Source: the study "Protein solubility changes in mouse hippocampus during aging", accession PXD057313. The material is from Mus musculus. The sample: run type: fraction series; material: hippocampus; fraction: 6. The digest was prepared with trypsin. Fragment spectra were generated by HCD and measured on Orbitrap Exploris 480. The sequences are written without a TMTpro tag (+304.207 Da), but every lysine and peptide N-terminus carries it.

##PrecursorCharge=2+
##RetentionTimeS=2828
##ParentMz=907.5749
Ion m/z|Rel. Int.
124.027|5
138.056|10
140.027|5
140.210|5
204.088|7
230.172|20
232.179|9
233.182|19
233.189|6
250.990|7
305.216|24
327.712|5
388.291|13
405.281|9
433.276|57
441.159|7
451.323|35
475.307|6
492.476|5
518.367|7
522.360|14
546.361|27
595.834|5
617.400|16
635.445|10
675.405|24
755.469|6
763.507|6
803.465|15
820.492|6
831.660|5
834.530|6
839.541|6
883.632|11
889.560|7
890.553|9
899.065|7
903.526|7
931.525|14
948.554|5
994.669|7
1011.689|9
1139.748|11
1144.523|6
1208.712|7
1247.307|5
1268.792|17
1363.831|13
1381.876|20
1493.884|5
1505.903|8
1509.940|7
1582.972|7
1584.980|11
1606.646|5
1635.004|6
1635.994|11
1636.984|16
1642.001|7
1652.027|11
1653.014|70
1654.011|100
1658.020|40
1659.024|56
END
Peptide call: QIEQQKK
ID confidence: confident, 99%
Next best: none found
Mods: only the fixed ones; Chemical formula: C62[13C]21H143N15[15N]6O22; Theoretical neutral mass: 1813.1243 Da; Error: +6.0 ppm; Matched intensity: 34%; Bond coverage: 6 of 6; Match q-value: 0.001
Identified fragments: 451.323 y1; 883.632 y2; 1011.689 y3; 1139.748 y4; 1268.792 y5; 1381.876 y6; 433.276 b1; 546.361 b2; 675.405 b3; 803.465 b4; 931.525 b5; 1363.831 b6; 994.669 y3-NH3; 405.281 a1; 518.367 a2; 903.526 a5; 899.065 parent-NH3++; 305.216 intact tag